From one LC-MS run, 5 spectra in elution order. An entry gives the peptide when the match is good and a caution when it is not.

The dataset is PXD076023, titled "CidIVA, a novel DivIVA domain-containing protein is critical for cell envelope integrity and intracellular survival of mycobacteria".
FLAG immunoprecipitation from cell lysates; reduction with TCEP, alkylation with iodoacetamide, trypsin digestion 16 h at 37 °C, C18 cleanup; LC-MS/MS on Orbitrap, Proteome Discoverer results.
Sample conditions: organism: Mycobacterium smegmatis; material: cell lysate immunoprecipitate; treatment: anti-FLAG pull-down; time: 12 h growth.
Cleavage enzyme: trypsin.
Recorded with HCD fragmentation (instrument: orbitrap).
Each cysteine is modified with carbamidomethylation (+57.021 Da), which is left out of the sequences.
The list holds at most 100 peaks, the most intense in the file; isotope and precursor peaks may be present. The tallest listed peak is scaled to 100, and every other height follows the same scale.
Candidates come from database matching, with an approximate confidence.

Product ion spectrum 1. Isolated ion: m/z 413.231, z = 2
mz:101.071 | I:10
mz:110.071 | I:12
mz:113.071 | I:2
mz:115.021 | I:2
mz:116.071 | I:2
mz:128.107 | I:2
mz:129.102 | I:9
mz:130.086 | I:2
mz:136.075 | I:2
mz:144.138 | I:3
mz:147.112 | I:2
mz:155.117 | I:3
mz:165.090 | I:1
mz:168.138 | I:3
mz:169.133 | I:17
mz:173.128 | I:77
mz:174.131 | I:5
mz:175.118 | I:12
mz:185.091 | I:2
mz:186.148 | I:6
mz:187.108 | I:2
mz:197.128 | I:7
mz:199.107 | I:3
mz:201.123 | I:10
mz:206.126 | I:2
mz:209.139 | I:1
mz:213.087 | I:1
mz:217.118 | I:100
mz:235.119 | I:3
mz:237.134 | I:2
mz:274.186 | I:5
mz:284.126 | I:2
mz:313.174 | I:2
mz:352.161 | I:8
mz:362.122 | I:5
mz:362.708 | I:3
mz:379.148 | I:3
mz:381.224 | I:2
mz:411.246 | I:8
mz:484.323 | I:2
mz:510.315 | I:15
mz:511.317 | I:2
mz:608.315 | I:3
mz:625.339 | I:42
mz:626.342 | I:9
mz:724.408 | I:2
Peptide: TVDVHVR [probable]
Modified residues: none; Matched intensity: 53%; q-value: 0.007
Ion assignments: 110.071 = H immonium | 173.128 = a_2 | 174.131 = a_2 isotope | 175.118 = y_1 | 201.123 = b_2 | 209.139 = int(VH-CO) | 237.134 = int(VH) | 274.186 = y_2 | 313.174 = y_5++ | 352.161 = int(DVH) | 362.708 = y_6++ | 411.246 = y_3 | 510.315 = y_4 | 511.317 = y_4 isotope | 608.315 = y_5-NH3 | 625.339 = y_5 | 626.342 = y_5 isotope | 724.408 = y_6

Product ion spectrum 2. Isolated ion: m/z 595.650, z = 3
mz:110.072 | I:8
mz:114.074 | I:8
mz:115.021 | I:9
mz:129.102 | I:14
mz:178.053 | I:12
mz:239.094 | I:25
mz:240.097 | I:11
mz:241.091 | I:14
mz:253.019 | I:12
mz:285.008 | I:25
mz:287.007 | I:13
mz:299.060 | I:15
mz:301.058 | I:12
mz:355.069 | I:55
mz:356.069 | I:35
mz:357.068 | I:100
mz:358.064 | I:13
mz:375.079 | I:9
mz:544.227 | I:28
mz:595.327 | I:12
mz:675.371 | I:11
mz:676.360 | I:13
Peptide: none found

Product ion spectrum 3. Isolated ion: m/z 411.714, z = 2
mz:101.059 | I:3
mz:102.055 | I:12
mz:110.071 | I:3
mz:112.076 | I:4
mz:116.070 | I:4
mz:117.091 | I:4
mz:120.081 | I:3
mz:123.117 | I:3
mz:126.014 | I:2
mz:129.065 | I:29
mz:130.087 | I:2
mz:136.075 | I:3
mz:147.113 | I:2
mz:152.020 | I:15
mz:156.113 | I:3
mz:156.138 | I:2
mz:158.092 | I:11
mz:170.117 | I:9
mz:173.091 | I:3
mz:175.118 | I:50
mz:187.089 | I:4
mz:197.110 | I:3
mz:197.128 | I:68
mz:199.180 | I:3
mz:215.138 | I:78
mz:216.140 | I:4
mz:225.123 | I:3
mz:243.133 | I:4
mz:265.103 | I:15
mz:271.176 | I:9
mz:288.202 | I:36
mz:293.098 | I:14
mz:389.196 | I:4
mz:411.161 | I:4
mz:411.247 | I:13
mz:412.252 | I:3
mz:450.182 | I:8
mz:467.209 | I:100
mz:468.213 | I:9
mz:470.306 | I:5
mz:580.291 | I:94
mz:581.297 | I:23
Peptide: not identified

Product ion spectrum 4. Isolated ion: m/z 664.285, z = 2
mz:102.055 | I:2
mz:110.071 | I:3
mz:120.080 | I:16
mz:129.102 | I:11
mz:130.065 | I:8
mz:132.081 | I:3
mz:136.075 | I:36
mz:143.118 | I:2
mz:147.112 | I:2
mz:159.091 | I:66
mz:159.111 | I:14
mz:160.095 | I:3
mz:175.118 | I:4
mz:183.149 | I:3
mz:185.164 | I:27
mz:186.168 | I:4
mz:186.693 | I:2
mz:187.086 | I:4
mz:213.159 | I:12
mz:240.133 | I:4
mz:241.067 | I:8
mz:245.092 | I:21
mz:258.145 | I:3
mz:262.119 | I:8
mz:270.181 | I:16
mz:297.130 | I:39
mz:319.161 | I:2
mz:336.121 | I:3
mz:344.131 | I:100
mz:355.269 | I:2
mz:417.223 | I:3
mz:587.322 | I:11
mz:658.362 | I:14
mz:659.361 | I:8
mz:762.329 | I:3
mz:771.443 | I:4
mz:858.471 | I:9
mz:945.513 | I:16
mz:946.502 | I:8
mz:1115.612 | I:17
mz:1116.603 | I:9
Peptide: unknown
Seems to contain ions of: VIGLSSIAGIAGNR (2+, m/z 664.39): 175.118 = y_1 | 213.159 = b_2 | 270.181 = b_3 | 417.223 = y_4 | 587.322 = y_6 | 658.362 = y_7 | 771.443 = y_8 | 945.513 = y_10 | 1115.612 = y_12

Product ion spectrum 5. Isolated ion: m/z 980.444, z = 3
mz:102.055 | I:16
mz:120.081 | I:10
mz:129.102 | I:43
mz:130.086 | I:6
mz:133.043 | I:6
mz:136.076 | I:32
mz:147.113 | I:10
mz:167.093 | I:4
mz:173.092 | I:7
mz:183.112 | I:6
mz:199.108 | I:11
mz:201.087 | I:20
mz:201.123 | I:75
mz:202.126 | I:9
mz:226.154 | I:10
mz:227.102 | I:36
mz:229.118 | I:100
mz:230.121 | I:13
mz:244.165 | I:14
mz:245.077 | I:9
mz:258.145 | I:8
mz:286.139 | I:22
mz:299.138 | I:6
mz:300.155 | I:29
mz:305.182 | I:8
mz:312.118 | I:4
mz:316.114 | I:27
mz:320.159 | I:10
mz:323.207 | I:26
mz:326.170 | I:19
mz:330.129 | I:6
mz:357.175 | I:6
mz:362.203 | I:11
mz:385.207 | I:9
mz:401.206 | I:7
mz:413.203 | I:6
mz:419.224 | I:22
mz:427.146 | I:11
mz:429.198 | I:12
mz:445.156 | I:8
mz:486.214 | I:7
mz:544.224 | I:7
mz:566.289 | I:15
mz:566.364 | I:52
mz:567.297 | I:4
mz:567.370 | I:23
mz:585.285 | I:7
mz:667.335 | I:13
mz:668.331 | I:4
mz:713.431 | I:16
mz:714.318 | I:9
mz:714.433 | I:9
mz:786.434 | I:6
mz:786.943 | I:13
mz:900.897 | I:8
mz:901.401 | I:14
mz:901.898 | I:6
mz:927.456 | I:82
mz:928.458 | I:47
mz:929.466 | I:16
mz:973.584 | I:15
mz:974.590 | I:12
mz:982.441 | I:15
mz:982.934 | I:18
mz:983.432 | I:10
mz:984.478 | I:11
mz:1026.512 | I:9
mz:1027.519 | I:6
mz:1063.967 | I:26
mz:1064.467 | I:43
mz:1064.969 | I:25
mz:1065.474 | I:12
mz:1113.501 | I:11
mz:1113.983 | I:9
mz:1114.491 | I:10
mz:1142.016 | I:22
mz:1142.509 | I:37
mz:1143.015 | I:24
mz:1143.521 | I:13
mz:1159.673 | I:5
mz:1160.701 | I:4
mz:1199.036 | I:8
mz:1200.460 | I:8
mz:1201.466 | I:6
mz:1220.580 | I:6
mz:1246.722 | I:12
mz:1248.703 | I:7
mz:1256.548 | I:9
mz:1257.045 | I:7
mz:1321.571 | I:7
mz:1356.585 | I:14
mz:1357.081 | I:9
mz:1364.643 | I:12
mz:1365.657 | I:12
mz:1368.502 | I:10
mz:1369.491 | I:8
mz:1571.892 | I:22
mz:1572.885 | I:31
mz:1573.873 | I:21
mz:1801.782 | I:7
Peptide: VEAEDLGVYYCFQGSHVPYTFGSGTR [probable]
Modified residues: only the fixed ones; Matched intensity: 44%; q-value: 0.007
Ion assignments: 102.055 = E immonium | 120.081 = F immonium | 133.043 = C(cam) immonium | 136.076 = Y immonium | 201.123 = a_2 | 202.126 = a_2 isotope | 229.118 = b_2 | 230.121 = b_2 isotope | 286.139 = int(DLG) | 300.155 = b_3 | 312.118 = int(EAE-H2O) | 316.114 = int(AED) | 320.159 = int(GVY) | 330.129 = int(EAE) | 385.207 = int(DLGV) | 401.206 = a_4 | 429.198 = b_4 | 445.156 = int(EAED) | 544.224 = b_5 | 714.318 = b_7 | 900.897 = y_16++ | 901.401 = y_16++ isotope | 901.898 = y_16++ 2nd isotope | 982.441 = y_17++ | 982.934 = y_17++ isotope | 983.432 = y_17++ 2nd isotope | 1063.967 = y_18++ | 1064.467 = y_18++ isotope | 1064.969 = y_18++ 2nd isotope | 1065.474 = y_18++ 3rd isotope | 1113.501 = y_19++ | 1142.016 = y_20++ | 1142.509 = y_20++ isotope | 1143.015 = y_20++ 2nd isotope | 1143.521 = y_20++ 3rd isotope | 1365.657 = y_13